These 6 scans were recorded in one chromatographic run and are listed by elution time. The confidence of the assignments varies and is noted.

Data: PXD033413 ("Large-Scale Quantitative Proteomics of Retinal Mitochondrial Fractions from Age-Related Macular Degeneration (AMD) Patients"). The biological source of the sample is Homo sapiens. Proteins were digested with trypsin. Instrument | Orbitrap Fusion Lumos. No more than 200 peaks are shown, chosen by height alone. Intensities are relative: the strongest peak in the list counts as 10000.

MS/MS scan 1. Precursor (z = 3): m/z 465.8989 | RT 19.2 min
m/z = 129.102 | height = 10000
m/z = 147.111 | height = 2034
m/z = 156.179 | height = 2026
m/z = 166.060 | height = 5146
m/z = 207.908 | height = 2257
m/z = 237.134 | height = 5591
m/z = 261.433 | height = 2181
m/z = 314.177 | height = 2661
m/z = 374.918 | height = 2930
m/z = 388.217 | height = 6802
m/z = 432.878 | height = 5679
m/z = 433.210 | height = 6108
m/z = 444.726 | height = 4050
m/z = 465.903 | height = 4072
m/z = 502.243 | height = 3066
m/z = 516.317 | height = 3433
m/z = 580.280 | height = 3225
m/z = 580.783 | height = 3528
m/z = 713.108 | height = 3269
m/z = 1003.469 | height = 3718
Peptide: VHGVDGGEEKPSGK
Confidence in the match: probable, 90%
Assignments: 129.102 = y1-H2O, 147.111 = y1, 237.134 = b2, 314.177 = y6-H2O(2+), 388.217 = y4, 432.878 = y13(3+), 433.210 = y13(3+) iso1, 444.726 = y9(2+), 465.903 = p(3+), 502.243 = y10(2+), 516.317 = y5, 580.280 = y12(2+), 580.783 = y12(2+) iso1, 1003.469 = y10

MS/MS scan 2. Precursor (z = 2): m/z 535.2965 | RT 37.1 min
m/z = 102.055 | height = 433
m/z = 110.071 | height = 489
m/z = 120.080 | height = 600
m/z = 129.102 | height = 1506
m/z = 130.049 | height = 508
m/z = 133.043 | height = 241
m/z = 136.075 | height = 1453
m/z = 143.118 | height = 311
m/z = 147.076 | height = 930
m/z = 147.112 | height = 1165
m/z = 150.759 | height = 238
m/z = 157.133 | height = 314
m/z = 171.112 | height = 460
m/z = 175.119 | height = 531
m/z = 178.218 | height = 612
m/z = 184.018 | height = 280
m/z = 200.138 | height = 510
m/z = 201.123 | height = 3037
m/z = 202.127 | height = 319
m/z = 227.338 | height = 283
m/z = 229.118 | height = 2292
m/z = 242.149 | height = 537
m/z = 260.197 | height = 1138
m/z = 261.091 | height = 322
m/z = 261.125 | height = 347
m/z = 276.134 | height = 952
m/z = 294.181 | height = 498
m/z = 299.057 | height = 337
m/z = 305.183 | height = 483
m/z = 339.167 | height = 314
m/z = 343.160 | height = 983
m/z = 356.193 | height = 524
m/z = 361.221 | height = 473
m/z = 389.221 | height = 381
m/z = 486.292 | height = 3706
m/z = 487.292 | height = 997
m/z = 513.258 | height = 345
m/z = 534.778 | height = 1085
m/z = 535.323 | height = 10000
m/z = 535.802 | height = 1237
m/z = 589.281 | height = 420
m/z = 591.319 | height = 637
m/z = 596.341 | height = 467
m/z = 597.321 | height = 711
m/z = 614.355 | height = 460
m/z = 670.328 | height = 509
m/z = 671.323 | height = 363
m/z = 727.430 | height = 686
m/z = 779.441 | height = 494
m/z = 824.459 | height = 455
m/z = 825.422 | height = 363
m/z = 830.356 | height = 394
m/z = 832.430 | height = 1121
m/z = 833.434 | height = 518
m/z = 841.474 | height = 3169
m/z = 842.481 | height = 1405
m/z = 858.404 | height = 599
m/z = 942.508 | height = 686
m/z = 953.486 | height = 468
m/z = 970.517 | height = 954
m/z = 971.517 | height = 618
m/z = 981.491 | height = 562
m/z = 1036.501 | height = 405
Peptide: VENLQPEIK
Confidence in the match: confident, 99%
Assignments: 102.055 = immonium E, 129.102 = y1-H2O, 147.112 = y1, 201.123 = a2, 202.127 = a2 iso1, 229.118 = b2, 242.149 = internal LQ, 260.197 = y2, 343.160 = b3, 356.193 = internal NLQ, 486.292 = y4, 487.292 = y4 iso1, 596.341 = y5-H2O, 597.321 = y5-NH3, 614.355 = y5, 727.430 = y6, 841.474 = y7, 842.481 = y7 iso1, 953.486 = y8-NH3, 970.517 = y8, 971.517 = y8 iso1

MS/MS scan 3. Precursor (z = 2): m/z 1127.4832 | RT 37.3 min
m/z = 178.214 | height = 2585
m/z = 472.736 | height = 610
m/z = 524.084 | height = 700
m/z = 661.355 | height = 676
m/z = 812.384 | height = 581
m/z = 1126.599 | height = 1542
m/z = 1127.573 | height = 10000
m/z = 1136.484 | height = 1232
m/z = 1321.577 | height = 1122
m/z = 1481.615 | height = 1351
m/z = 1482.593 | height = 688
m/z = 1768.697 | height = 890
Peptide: SLDGLSEAC(cam)GGAGSSGSAESGAGGGR
Confidence in the match: possible, 60%
Assignments: 1136.484 = y14, 1321.577 = y17, 1481.615 = y18, 1768.697 = y21

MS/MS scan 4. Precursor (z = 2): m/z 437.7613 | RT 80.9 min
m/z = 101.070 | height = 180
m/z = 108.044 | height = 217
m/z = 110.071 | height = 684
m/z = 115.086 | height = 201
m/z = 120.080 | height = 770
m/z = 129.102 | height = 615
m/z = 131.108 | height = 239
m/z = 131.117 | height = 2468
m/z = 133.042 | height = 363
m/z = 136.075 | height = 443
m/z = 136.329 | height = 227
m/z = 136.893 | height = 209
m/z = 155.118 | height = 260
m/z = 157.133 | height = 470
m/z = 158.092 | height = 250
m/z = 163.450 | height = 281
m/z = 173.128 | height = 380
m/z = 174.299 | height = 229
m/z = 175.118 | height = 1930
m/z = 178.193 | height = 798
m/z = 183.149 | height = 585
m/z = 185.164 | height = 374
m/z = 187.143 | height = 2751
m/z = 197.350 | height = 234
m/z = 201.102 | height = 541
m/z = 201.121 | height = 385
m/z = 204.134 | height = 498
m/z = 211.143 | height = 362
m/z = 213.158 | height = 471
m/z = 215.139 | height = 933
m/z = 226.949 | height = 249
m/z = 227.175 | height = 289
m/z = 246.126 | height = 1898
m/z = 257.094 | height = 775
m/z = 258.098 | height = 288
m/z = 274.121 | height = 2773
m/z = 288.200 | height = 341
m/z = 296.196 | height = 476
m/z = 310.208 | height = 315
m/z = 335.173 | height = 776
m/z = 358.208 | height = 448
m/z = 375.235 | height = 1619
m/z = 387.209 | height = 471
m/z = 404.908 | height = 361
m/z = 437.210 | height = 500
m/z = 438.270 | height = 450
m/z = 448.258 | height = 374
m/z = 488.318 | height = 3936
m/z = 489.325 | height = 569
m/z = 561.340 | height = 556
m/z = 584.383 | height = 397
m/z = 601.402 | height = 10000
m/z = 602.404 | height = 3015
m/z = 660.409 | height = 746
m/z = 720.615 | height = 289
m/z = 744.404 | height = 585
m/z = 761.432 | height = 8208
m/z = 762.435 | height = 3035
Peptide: IC(cam)LLSLR
Confidence in the match: confident, 99%
Assignments: 133.042 = immonium C(cam), 158.092 = y1-NH3, 173.128 = internal LS-CO, 175.118 = y1, 201.121 = internal LS, 227.175 = internal LL, 246.126 = a2, 274.121 = b2, 288.200 = y2, 358.208 = y3-NH3, 375.235 = y3, 387.209 = b3, 488.318 = y4, 489.325 = y4 iso1, 601.402 = y5, 602.404 = y5 iso1, 744.404 = y6-NH3, 761.432 = y6, 762.435 = y6 iso1
Likely interfering peptide: TLVLLMGK, 2+, precursor 437.77. Ions: 204.134 = y2, 215.139 = b2, 335.173 = y3, 448.258 = y4, 561.340 = y5, 660.409 = y6

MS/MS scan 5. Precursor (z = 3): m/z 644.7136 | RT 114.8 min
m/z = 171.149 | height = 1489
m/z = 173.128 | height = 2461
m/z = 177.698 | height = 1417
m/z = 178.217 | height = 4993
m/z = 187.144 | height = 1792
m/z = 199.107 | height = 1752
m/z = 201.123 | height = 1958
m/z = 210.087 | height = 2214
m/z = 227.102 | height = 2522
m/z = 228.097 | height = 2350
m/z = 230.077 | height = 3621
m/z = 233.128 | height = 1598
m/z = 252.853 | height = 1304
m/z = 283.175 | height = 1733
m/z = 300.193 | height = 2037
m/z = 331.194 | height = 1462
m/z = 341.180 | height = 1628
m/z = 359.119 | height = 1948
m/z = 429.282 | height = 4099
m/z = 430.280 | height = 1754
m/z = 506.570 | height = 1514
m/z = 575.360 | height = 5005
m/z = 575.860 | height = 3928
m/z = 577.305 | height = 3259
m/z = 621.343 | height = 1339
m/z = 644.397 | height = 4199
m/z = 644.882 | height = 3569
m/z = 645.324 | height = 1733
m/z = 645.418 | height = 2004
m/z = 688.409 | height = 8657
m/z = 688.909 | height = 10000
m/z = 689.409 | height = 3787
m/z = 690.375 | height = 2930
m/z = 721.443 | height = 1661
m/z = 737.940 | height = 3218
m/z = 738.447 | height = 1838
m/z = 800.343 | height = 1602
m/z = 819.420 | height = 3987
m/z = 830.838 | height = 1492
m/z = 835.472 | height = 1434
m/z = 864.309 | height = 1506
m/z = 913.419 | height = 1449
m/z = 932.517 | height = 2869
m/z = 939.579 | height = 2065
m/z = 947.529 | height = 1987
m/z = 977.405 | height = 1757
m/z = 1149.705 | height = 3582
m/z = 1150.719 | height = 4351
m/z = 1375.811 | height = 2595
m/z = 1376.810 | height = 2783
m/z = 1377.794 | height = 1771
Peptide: GTSIVVPEPLHFLLPGKK
Confidence in the match: probable, 90%
Assignments: 228.097 = b3-H2O, 283.175 = internal PGK, 300.193 = internal SIV, 341.180 = b4-H2O, 429.282 = y4, 575.360 = y10(2+), 575.860 = y10(2+) iso1, 688.409 = y12(2+), 688.909 = y12(2+) iso1, 689.409 = y12(2+) iso2, 721.443 = internal PLHFLL, 737.940 = y13(2+), 738.447 = y13(2+) iso1, 939.579 = y8, 1149.705 = y10, 1150.719 = y10 iso1, 1375.811 = y12, 1376.810 = y12 iso1

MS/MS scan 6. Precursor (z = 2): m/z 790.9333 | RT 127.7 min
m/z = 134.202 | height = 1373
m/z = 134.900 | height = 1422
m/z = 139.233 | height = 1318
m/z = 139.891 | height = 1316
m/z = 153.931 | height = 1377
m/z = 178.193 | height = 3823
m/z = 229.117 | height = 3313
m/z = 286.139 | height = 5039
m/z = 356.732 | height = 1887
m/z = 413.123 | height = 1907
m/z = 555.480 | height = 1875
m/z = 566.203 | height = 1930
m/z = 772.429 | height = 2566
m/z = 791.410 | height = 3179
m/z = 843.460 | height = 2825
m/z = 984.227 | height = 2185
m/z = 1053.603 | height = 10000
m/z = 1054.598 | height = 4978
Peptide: DLGLEPLALAEQGVR
Confidence in the match: probable, 90%
Assignments: 229.117 = b2, 286.139 = b3, 772.429 = y7, 843.460 = y8, 1053.603 = y10, 1054.598 = y10 iso1